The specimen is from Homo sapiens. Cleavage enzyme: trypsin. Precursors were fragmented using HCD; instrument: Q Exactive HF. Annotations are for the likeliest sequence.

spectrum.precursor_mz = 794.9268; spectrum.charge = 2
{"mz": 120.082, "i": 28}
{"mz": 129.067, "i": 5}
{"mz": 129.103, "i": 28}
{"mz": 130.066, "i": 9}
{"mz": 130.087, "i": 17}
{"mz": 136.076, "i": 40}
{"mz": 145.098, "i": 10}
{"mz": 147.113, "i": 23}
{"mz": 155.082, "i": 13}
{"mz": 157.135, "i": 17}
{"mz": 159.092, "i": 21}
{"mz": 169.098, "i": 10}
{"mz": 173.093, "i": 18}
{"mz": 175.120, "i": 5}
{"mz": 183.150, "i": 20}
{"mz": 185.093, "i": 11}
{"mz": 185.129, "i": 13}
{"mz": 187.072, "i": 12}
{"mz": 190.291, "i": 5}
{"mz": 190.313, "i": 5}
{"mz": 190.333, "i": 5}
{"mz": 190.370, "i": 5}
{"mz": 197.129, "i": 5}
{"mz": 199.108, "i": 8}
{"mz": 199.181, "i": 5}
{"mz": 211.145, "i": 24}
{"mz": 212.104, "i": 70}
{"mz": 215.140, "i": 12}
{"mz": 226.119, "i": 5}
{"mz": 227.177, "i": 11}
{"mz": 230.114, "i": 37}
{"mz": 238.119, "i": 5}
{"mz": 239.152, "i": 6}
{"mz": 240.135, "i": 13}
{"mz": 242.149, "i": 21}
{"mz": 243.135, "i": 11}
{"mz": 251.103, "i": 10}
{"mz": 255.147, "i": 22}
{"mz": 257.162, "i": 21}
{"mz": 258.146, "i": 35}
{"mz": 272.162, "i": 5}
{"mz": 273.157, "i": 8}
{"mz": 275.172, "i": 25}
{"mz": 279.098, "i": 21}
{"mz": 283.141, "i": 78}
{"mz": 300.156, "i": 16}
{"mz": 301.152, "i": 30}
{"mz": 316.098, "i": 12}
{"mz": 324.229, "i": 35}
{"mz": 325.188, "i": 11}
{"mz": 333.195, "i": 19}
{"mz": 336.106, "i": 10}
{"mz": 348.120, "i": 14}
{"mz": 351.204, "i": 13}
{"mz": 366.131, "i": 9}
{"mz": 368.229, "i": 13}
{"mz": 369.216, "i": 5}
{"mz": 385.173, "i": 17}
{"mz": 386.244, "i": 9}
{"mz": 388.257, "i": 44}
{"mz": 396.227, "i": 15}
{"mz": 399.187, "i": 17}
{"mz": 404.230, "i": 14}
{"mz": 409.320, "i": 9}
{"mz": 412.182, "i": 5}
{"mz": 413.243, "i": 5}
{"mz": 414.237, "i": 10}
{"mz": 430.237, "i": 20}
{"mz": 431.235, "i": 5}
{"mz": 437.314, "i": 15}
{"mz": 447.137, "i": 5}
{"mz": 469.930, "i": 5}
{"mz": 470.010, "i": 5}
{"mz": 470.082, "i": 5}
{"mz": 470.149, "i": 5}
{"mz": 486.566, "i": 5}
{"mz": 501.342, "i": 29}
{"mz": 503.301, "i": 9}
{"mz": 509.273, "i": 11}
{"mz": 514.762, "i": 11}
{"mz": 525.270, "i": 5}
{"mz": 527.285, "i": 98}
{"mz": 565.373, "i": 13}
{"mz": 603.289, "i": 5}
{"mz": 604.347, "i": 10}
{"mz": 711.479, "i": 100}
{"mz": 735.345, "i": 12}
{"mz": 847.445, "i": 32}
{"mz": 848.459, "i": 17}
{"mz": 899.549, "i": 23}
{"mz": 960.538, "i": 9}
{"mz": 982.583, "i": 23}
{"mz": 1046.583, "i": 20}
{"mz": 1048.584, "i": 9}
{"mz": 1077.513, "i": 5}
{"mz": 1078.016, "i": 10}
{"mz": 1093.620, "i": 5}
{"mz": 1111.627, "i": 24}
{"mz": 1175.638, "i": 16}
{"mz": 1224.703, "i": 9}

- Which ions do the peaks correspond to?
  711.479: y6, 283.141: b4-H2O, 212.104: b3-H2O, 388.257: y3, 230.114: b3, 258.146: y2-NH3, 324.229: int(PLL), 301.152: b4, 501.342: y4, 129.103: y1-H2O, 275.172: y2, 1111.627: y10-CH4SO, 899.549: y8, 147.113: y1, 982.583: y9-CH4SO, 257.162: y2-H2O, 1046.583: y9, 130.087: y1-NH3, 437.314: int(PLLL), 396.227: b5-H2O, 565.373: int(PLLLQ), 414.237: b5, 336.106: int(M[+15.9949]GM), 1224.703: y11-CH4SO, 386.244: a5, 273.157: a4, 129.067: b2, 525.270: b6-H2O

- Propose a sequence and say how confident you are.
  GATALEM[+15.9949]GMPLLLQK
Assignment confidence: confident

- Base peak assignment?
  The identity of the m/z 711.479 peak is y6: the last 6 residues (PLLLQK), charge 1+.

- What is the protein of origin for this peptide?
  Telomere-associated protein RIF1 (RIF1, Q5UIP0), residues 203 to 217.

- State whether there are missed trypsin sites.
  The peptide contains none.